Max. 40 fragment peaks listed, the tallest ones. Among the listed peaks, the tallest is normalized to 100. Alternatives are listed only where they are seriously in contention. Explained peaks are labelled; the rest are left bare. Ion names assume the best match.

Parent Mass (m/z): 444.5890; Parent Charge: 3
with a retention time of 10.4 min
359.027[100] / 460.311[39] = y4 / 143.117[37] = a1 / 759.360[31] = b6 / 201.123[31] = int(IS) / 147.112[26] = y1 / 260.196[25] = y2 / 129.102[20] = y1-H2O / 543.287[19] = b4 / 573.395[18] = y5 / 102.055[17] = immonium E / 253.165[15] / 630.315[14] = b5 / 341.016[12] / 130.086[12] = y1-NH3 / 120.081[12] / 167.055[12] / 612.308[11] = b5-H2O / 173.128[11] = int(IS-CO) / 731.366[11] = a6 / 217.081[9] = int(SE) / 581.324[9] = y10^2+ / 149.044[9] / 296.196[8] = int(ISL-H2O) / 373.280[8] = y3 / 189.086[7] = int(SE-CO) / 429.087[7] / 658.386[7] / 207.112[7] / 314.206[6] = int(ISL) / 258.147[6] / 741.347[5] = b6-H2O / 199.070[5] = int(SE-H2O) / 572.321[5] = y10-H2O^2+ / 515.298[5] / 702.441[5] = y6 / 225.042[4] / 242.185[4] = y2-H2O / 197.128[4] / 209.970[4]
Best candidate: [+57.0215]-IRSESEISLLK (70%) / IRSE[+57.0215]SEISLLK (20%)
From protein: Major vault protein alpha (mvpA, P34118); Protein positions: 727-737; Protein's organism: Dictyostelium discoideum; Precursor neutral mass: 1330.745 Da

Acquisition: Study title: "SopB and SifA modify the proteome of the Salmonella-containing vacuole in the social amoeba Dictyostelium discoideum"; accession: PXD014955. Species listed for the study: Dictyostelium discoideum and Salmonella enterica subsp. enterica serovar Typhimurium str. 14028S. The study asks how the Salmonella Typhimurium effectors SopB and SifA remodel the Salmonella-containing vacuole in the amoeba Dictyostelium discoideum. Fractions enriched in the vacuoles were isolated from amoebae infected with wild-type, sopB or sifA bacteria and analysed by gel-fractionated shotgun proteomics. Experimental condition: fraction: gel slice 3. The protease here was trypsin. The measurements used Q Exactive as the mass spectrometer and HCD for fragmentation.